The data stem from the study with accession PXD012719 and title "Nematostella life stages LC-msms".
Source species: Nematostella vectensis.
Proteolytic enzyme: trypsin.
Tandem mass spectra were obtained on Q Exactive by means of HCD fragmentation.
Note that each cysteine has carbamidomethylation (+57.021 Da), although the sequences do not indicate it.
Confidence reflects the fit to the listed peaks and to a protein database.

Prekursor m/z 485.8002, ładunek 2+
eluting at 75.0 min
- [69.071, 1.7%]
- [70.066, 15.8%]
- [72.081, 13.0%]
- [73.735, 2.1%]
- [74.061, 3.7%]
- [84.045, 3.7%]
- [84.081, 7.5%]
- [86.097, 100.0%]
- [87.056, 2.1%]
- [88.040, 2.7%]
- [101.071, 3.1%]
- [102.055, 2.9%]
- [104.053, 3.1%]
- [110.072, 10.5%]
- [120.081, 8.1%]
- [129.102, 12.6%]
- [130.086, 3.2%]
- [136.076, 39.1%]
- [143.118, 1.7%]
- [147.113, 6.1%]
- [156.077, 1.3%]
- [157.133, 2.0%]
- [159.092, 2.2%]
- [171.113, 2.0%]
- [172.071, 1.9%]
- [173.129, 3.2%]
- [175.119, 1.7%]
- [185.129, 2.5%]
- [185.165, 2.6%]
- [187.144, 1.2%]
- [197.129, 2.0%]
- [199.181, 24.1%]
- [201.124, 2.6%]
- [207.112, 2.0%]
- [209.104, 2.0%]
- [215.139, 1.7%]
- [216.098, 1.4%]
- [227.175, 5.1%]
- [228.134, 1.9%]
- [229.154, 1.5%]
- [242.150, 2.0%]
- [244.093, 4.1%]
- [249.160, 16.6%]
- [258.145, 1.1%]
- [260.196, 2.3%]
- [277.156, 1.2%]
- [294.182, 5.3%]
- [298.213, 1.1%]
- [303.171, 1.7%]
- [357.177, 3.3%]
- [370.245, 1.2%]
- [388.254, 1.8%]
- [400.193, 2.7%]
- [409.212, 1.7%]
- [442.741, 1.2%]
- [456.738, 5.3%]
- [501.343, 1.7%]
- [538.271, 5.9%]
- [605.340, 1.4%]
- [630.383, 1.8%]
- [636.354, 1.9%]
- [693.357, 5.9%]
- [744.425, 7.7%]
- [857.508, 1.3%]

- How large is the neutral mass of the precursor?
  Neutral mass = 2 × (m/z − 1.00728) = 969.586 Da.

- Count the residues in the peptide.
  Peptide length = 8 residues.

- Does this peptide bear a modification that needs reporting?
  Modifications to report: none.

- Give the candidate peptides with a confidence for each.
  LLNELQLK, 0.99

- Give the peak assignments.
  147.113 y1; 260.196 y2; 388.254 y3; 501.343 y4; 630.383 y5; 744.425 y6; 857.508 y7; 227.175 b2; 129.102 y1-H2O; 130.086 y1-NH3; 370.245 y3-H2O; 199.181 a2; 216.098 internal-NE-CO; 228.134 internal-LN; 242.150 internal-LQ; 244.093 internal-NE; 357.177 internal-LNE; 84.045 imm. E-H2O; 84.081 imm. K-NH3; 86.097 imm. L/I; 87.056 imm. N; 101.071 imm. Q; 102.055 imm. E

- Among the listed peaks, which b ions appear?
  b2.

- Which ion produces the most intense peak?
  The ion imm. L/I gives the peak at m/z 86.097; it corresponds to the immonium ion of leucine or isoleucine.

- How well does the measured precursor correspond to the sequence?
  Calculated m/z 485.8002 implies an error of 0.0 ppm.

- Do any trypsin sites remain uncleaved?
  None present.